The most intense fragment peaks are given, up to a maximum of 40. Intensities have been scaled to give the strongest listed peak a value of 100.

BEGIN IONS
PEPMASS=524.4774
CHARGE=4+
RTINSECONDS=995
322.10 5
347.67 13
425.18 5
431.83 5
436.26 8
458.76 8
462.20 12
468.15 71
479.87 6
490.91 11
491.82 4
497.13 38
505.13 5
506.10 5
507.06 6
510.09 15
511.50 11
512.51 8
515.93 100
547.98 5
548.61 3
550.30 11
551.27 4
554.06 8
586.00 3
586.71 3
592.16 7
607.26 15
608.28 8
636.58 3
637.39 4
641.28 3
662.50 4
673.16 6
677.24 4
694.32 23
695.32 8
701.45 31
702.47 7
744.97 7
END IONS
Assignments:
436.26 → y3 +NFR
550.30 → y4 +N
607.26 → y5 +G
694.32 → y6 +S
347.67 → y6^2
701.45 → b12^2
468.15 → b12^3
744.97 → b13^2 +S
497.13 → b13^3
515.93 → b14^3 +G
554.06 → b15^3 +N
551.27 → y4 M+1
695.32 → y6 M+1
Ranking:
1. HGVSMKHYDC[+57.0215]GESGNNFR (near certain, 99%)
Modifications: carbamidomethylation on C10
Calculated mass: 2093.8796 Da
Explained intensity: 67%
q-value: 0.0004
Measured neutral mass: 2093.880 Da
Cleavage: one end was not made by the enzyme

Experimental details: Experimental condition: run type: standard; material: synthetic tryptic peptide pool. The peptide ions were fragmented by CID; the mass spectrometer was Orbitrap Fusion ETD. Expect fragment mass errors of up to 0.5 m/z. Sample: chemically synthesised peptides.